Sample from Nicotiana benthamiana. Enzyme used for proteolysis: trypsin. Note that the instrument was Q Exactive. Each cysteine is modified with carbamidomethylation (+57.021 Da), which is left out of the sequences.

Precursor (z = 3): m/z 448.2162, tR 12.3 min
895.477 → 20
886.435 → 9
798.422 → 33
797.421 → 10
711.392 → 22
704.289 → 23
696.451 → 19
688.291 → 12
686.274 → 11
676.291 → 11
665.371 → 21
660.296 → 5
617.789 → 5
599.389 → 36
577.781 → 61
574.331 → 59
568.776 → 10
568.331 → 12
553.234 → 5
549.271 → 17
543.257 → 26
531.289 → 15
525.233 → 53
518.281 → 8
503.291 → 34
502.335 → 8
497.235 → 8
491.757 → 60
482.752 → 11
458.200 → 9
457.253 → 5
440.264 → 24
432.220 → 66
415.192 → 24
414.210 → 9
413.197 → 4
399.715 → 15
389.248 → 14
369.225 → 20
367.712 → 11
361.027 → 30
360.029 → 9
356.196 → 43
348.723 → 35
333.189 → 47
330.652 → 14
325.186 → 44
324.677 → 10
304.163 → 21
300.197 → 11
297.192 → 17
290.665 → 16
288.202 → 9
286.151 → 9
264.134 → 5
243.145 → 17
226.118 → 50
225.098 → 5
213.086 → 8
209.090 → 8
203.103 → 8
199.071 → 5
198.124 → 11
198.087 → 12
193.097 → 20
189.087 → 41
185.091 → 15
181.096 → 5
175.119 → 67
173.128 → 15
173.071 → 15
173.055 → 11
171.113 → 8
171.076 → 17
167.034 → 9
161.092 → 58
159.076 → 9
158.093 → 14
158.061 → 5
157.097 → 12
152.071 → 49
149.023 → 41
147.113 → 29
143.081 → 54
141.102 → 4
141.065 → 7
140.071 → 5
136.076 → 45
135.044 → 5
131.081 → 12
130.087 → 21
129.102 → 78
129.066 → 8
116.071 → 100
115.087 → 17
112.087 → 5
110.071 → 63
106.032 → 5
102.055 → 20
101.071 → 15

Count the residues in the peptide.
Peptide length = 13 residues.

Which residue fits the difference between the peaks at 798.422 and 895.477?
The difference is 97.055, which corresponds to proline (P), residue mass 97.053.

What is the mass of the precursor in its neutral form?
Result 1341.627 Da; calc: (m/z − 1.00728) × 3.

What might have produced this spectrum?
STGDSPSHASLQR
ID confidence: confident

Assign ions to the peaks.
101.07 -> imm Q, 110.07 -> imm H, 112.09 -> imm R-NH3, 158.09 -> y1-NH3, 161.09 -> a2, 171.08 -> b2-H2O, 175.12 -> y1, 189.09 -> b2, 243.15 -> y4-H2O++, 286.15 -> y2-NH3, 356.20 -> y6++, 399.72 -> y7++, 482.75 -> y9-H2O++, 491.76 -> y9++, 503.29 -> y4, 549.27 -> y10++, 568.78 -> y11-H2O++, 574.33 -> y5, 577.78 -> y11++, 711.39 -> y6, 798.42 -> y7, 895.48 -> y8

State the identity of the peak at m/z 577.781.
m/z 577.781 is due to y11++, that is, the last 11 residues (GDSPSHASLQR), charge 2+.

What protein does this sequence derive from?
Ethanolamine-phosphate cytidylyltransferase (LOC104247382, A0A1U7YR35, Nicotiana sylvestris), residues 190 to 202; number of other genes with the same peptide: 1.